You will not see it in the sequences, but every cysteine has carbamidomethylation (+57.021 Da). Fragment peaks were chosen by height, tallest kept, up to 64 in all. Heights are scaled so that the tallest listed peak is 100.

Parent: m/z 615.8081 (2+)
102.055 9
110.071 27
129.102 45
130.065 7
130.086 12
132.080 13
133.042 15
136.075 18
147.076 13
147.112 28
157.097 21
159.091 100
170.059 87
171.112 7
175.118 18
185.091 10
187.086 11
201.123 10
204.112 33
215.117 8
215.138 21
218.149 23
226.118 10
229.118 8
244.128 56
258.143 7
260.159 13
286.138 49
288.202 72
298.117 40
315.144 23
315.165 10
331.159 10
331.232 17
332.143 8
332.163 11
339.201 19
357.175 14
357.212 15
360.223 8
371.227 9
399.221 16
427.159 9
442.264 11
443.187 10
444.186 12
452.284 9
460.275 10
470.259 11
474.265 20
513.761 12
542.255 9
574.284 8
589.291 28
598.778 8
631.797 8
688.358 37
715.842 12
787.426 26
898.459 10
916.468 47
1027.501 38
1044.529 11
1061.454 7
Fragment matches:
102.055 imm. E
129.102 y(1)-H2O+
130.086 y(1)-NH3+
147.112 y(1)+
159.091 imm. W
298.117 b(2)-NH3+
315.144 b(2)+
357.175 internal QEV
360.223 y(3)+
427.159 b(3)-NH3+
443.187 internal VDNN
444.186 b(3)+
474.265 y(4)+
513.761 y(9)-H2O++
589.291 y(5)+
688.358 y(6)+
787.426 y(7)+
898.459 y(8)-H2O+
916.468 y(8)+
1027.501 y(9)-NH3+
1044.529 y(9)+
Candidate peptides:
1) WQEVVDNNVK | 99%
Formula: C54H83N15O18
Theoretical neutral mass: 1229.6041 Da
Share of listed intensity explained: 41%
Backbone bonds with an ion: 8 of 9
Protein match: Beta-hexosaminidase (LOC116287940, A0A6P8HD84)
Protein positions: 392-401
Observed mass: 1229.602 Da
Peptide ends: one end was not made by the enzyme
Order not fixed by the main ion series: N8-V9

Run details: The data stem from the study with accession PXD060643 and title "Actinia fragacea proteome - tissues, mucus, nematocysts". Organism(s): Actinia fragacea. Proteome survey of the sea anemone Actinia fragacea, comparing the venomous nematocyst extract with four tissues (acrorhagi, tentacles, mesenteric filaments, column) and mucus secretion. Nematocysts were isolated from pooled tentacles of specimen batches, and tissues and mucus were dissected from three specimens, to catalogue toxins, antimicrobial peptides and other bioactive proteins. Proteolysis: trypsin. What were the spectra measured on? Q Exactive HF.